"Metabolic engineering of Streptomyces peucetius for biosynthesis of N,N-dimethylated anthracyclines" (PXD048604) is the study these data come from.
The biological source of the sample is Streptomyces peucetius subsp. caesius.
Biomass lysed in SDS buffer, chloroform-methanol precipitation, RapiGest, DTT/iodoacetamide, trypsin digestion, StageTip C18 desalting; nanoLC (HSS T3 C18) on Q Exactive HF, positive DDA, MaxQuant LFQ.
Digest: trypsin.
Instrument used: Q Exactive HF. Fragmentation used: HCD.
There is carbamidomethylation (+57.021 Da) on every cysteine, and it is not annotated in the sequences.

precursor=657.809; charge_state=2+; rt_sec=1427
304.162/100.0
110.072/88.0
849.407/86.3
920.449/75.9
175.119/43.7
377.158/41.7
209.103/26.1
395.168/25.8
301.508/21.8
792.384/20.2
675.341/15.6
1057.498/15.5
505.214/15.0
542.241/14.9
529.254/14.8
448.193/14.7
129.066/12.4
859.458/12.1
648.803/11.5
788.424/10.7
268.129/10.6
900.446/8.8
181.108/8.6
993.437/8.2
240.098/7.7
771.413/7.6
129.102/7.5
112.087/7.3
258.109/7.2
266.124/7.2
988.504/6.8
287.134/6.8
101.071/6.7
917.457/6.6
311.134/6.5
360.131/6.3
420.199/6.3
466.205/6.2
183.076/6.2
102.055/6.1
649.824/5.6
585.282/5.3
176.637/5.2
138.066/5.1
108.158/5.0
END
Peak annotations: 175.119 y1 +R | 304.162 y2 +E | 792.384 y6 | 849.407 y7 +G | 920.449 y8 +A | 1057.498 y9 +H | 529.254 y9^2 | 258.109 b2 +EQ | 395.168 b3 +H | 466.205 b4 +A | 287.134 y2-NH3 | 240.098 b2-H2O | 377.158 b3-H2O | 448.193 b4-H2O | 505.214 b5-H2O | 993.437 b9-H2O | 102.055 a1 | 648.803 prec-H2O^2 | 129.066 internal AG | 181.108 internal HA-CO | 209.103 internal HA | 266.124 internal QH | 101.071 imm Q | 110.072 imm H | 112.087 imm R-NH3
Leading candidate: EQHAGPYLDER, probability 0.99
Modified residues: none
Calculated monoisotopic mass: 1313.6000 Da
Bonds covered: 6 of 10
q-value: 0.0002
Protein match: DUF2252 domain-containing protein (OGH68_09000, A0ABY6I3P8)
Protein positions: 63-73
Likely also present: QAQEAIAEQATR (2+, m/z 658.34): 675.341 y6 | 788.424 y7 | 859.458 y8 | 988.504 y9